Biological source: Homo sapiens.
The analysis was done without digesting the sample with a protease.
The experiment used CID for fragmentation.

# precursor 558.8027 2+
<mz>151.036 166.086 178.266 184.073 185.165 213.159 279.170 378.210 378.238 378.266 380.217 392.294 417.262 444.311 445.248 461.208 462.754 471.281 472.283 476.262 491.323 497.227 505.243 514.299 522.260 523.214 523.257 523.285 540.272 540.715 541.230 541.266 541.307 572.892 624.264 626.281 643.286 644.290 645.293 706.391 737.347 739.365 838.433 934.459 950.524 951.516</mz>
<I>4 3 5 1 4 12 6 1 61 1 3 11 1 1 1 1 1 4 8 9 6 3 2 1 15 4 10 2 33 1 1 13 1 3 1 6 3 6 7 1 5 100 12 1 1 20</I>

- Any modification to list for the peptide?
  No.

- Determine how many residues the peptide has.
  It has 9 residues.

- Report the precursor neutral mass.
  1115.591 Da, where the mass equals 2 times (m/z − 1.00728).

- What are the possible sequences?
  - IYDYAIVLF (high)

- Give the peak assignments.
  166.09  y1
185.17  internal IV-CO
213.16  internal IV
279.17  y2
378.24  y3
491.32  y4
626.28  b5
739.37  b6
838.43  b7
951.52  b8

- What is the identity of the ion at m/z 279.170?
  The peak at m/z 279.170 is assigned to y2, which represents the last 2 residues (LF), charge 1+.

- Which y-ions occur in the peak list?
  y1, y2, y3 and y4.